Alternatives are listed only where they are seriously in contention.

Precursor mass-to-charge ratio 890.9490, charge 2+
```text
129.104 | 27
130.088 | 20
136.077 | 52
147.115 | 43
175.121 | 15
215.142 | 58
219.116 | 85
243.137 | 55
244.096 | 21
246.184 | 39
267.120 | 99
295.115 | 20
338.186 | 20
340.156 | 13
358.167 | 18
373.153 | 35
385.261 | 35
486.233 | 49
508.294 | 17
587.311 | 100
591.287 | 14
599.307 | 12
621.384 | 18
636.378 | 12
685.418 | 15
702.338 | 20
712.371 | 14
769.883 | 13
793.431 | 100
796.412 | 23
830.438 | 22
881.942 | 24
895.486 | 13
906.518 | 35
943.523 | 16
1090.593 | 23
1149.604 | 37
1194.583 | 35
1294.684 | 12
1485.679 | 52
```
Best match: ELDEGFFIKDPDEVK
Probability: 99%
Modifications: none
Formula: C81H121N17O28
Theoretical neutral mass: 1779.8567 Da
Precursor mass error: +15.0 ppm
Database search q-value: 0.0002
Observed mass: 1779.883 Da
Fragment annotation:
147.115	y_1 +K
246.184	y_2 +V
587.311	y_5 +PDE
702.338	y_6 +D
830.438	y_7 +K
943.523	y_8 +I
1090.593	y_9 +F
1294.684	y_11 +GF
712.371	y_12^2 +E
769.883	y_13^2 +D
243.137	b_2 +EL
358.167	b_3 +D
1194.583	b_10
129.104	y_1-H2O
130.088	y_1-NH3
340.156	b_3-H2O
215.142	a_2
881.942	p-H2O^2

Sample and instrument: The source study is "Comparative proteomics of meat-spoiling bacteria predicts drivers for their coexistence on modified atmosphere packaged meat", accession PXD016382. For digestion, trypsin was used. Which instrument and fragmentation? Q Exactive HF-X and HCD.